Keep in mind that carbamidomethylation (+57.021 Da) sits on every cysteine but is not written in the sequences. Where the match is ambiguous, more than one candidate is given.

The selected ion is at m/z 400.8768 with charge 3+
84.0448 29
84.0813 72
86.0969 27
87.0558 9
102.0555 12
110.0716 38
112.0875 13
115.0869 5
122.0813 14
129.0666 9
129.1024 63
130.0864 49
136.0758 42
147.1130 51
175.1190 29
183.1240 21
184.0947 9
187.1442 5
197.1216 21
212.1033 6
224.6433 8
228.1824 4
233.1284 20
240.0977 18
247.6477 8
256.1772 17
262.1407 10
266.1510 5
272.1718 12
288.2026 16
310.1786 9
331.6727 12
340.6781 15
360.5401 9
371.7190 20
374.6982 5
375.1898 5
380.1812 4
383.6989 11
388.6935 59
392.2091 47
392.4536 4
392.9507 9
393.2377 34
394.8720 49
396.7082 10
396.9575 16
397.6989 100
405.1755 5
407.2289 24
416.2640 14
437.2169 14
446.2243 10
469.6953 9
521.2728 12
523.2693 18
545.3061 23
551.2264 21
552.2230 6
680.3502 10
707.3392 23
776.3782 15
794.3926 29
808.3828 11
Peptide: RVHTGENPYK, probability 0.90
Elemental formula: C52H81N17O16
Monoisotopic mass: 1199.6047 Da
Share of listed intensity explained: 66%
Backbone bonds with an ion: 7 of 9
Labelled peaks: 84.0448 (imm E-H2O) | 84.0813 (imm K-NH3) | 87.0558 (imm N) | 102.0555 (imm E) | 110.0716 (imm H) | 112.0875 (imm R-NH3) | 129.1024 (y1-H2O) | 130.0864 (y1-NH3) | 136.0758 (imm Y) | 147.1130 (y1) | 197.1216 (b3^2) | 212.1033 (int NP) | 228.1824 (a2) | 247.6477 (b4^2) | 256.1772 (b2) | 310.1786 (y2) | 331.6727 (b6-H2O^2) | 340.6781 (b6^2) | 388.6935 (b7-H2O^2) | 393.2377 (b3) | 394.8720 (precursor-H2O^3) | 397.6989 (b7^2) | 407.2289 (y3) | 437.2169 (b8-H2O^2) | 446.2243 (b8^2) | 521.2728 (y4) | 680.3502 (b6) | 707.3392 (y6) | 776.3782 (b7-H2O) | 794.3926 (b7) | 808.3828 (y7)

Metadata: Organism of origin: Homo sapiens. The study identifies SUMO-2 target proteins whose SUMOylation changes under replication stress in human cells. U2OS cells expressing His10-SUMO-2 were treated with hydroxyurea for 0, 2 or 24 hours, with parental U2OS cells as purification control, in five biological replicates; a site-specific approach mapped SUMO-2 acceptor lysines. Experimental condition: strain: U2OS; treatment: hydroxyurea; time: 2 h; extract: His10-SUMO-2 conjugate purification (denaturing). Digestion: trypsin. Precursors were fragmented using HCD.